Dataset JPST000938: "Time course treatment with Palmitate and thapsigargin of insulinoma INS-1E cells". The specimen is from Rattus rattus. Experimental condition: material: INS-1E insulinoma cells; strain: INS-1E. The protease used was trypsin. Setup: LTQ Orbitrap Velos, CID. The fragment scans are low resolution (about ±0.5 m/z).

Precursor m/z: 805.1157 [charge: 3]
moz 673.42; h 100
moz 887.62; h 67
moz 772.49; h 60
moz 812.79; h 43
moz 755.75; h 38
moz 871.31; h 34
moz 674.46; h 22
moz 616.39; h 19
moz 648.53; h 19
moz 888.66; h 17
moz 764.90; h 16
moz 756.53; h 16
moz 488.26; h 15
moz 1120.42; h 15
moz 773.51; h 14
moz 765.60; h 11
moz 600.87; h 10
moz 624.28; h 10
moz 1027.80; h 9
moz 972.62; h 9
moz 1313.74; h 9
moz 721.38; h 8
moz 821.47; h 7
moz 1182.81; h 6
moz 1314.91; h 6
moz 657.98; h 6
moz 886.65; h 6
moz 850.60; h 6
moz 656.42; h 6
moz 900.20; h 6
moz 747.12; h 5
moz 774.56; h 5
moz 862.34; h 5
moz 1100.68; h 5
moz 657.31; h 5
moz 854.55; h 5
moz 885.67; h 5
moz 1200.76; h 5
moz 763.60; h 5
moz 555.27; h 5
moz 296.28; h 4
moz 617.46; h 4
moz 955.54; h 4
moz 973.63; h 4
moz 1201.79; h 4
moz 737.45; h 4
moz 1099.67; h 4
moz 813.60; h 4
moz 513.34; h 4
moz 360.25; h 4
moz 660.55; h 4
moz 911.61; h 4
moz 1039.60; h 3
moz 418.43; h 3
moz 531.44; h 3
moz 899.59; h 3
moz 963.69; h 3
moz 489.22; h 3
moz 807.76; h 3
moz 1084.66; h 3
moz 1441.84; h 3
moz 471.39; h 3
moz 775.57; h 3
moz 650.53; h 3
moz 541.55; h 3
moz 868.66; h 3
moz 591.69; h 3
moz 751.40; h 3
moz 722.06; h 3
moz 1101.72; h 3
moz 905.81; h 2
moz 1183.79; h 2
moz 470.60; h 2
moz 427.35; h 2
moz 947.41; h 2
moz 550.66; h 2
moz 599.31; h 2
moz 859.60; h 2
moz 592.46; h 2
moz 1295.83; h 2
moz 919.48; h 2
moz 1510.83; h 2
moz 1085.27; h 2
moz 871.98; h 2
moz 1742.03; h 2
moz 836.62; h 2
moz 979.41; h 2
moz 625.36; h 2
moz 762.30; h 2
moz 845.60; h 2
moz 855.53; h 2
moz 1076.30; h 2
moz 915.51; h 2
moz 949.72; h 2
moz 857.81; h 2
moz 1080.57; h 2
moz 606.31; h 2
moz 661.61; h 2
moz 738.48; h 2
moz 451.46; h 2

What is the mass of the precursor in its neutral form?
Mass (neutral) 2412.325 Da, computed as (m/z − 1.00728) × 3.

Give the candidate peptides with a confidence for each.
{"[iTRAQ8plex]-LLENIPDTLQSLVGQQNAR": "99%"}

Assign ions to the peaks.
[(360.25, "y3"), (488.26, "y4"), (616.39, "y5"), (673.42, "y6"), (772.49, "y7"), (885.67, "y8"), (972.62, "y9"), (1100.68, "y10"), (418.43, "b1"), (531.44, "b2"), (660.55, "b3"), (887.62, "b5"), (1099.67, "b7"), (1200.76, "b8"), (600.87, "b8^2+"), (1313.74, "b9"), (1441.84, "b10"), (764.90, "b11^2+"), (871.31, "b13^2+"), (899.59, "b14^2+"), (963.69, "b15^2+"), (1027.80, "b16^2+"), (1084.66, "b17^2+"), (1120.42, "b18^2+"), (471.39, "y4-NH3"), (656.42, "y6-NH3"), (955.54, "y9-NH3"), (513.34, "b2-H2O"), (1182.81, "b8-H2O"), (648.53, "b9-H2O^2+"), (812.79, "b12-H2O^2+"), (859.60, "a5"), (755.75, "b11-H2O^2+ or y14-NH3^2+"), (489.22, "y4 iso1"), (617.46, "y5 iso1"), (661.61, "b3 iso1"), (674.46, "y6 iso1"), (773.51, "y7 iso1"), (888.66, "b5 iso1"), (973.63, "y9 iso1"), (1101.72, "y10 iso1"), (1201.79, "b8 iso1")]

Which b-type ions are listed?
b1, b2, b3, b5, b7, b8, b9, b10, b11, b13, b14, b15, b16, b17 and b18.

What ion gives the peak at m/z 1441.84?
It is b10 at m/z 1441.84: the first 10 residues (LLENIPDTLQ), charge 1+.